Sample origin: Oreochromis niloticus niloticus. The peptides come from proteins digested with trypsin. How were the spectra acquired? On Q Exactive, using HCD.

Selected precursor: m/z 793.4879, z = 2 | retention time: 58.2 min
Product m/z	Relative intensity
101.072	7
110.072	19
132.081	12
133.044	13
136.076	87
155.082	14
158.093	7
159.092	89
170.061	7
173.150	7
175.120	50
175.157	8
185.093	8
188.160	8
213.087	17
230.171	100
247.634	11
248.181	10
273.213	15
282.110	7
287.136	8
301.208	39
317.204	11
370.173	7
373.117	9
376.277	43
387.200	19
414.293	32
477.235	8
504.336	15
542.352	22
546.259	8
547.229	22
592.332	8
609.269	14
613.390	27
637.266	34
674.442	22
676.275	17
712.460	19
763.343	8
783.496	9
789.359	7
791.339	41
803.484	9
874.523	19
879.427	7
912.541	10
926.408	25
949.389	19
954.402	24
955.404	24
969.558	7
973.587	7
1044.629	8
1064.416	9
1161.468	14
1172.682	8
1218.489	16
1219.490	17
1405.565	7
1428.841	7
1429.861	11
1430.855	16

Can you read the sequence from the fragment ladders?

Since the precursor at m/z 793.4879 has charge 2+, its neutral mass is 1584.961 Da.

y-ion series, C-terminus onward, starting at 19.018 (water plus a proton):
y1 376.277: +357.259 = K(+229.16)
y2 504.336: +128.059 = Q
y4 674.442: +170.106 = possibly A + V, or G + L/I (order not shown)
y5 803.484: +129.042 = E
y6 874.523: +71.039 = A
y7 973.587: +99.064 = V
y8 1044.629: +71.042 = A
y9 1172.682: +128.053 = Q
Whole peptide (MH+) minus the last y ion: 413.29 = possibly A + L/I, after taking off the terminal +229.16 (order not shown)

b ladder (N-terminus first), start = proton (1.007):
b1 301.208: +300.201 = A with the terminal +229.16
b2 414.293: +113.085 = L/I
b3 542.352: +128.059 = Q
b4 613.390: +71.038 = A
b5 712.460: +99.070 = V
b6 783.496: +71.036 = A
b7 912.541: +129.045 = E
b8 969.558: +57.017 = G
MH+ - H2O - last b ion: 598.40 = an unresolved gap

The complement of y 504.336 lies 113.08 from b 969.558: L/I

The peptide in the match is [TMT6plex]-AIQAVAEGLQK[TMT6plex], at 1584.960 Da by calculation. The masses do not tell L from I, so that choice is not read from the ladders.

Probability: 99%
Labelled peaks: 101.07 immonium Q, 230.17 whole tag, 273.21 a1, 301.21 b1, 376.28 y1, 414.29 b2, 504.34 y2, 542.35 b3, 613.39 b4, 674.44 y4, 712.46 b5, 783.50 b6, 803.48 y5, 874.52 y6, 912.54 b7, 969.56 b8, 973.59 y7, 1044.63 y8, 1172.68 y9